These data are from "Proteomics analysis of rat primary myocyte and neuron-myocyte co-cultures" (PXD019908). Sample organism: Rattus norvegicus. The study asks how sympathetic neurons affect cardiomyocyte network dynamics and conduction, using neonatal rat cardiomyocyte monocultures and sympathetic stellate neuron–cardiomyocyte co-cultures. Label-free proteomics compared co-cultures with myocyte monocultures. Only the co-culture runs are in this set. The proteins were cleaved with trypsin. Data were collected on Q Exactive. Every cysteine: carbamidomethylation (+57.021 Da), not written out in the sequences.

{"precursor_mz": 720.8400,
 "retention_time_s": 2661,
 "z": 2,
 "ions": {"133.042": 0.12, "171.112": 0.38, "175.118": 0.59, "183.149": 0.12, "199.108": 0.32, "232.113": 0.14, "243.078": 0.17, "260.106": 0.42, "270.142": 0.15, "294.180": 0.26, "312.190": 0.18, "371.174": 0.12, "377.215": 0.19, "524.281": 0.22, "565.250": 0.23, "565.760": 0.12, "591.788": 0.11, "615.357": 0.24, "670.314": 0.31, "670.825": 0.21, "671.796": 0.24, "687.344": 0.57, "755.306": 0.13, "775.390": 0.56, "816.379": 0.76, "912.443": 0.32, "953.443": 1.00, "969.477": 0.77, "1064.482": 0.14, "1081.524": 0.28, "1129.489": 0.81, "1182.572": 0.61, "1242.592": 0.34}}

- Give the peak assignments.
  {"175.118": "y1 +R", "615.357": "y5", "775.390": "y6 +C", "912.443": "y7 +H", "969.477": "y8 +G", "1129.489": "y9 +C", "565.250": "y9 2+", "1242.592": "y10 +L", "670.314": "y11 2+ +P", "199.108": "b2 +TP", "312.190": "b3 +L", "294.180": "b3-H2O", "171.112": "a2", "371.174": "PLC internal", "133.042": "Imm-C(cam)"}

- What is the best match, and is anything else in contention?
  {"TPLCGHCNNVIR": "very strong, 99%"}